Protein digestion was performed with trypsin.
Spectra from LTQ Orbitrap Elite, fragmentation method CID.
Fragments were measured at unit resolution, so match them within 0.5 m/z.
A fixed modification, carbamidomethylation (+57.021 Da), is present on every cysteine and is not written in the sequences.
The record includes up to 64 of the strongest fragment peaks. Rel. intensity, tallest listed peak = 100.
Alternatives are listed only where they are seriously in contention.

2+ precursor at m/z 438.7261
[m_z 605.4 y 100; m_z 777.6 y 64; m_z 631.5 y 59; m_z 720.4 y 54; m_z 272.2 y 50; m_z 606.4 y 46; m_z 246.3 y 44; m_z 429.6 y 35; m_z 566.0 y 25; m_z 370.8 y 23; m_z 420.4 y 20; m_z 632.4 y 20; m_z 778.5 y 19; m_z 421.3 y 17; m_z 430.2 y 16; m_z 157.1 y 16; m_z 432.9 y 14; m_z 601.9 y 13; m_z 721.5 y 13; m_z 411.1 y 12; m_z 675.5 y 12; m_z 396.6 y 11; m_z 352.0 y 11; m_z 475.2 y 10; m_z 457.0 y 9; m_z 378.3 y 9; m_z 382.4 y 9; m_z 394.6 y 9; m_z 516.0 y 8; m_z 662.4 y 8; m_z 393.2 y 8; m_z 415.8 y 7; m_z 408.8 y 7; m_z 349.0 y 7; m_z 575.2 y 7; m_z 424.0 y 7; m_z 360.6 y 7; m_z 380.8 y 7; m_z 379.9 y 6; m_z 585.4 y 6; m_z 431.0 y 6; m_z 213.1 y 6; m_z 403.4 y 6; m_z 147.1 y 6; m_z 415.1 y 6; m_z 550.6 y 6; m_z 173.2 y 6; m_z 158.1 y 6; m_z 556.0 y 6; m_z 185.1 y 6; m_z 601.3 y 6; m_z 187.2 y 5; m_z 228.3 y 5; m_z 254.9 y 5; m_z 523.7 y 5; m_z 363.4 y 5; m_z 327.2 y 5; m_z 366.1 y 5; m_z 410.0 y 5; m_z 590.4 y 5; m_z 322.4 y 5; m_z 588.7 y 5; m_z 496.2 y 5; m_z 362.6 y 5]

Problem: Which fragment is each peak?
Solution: 147.1 is y1; 157.1 is b2; 228.3 is y2-H2O; 246.3 is y2; 272.2 is b3; 429.6 is precursor-H2O^2; 605.4 is y5; 606.4 is y5 isotope; 631.5 is b6; 632.4 is b6 isotope; 720.4 is y6; 721.5 is y6 isotope; 777.6 is y7; 778.5 is y7 isotope

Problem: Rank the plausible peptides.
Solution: VGDPFDVK
Chance of being right: 99%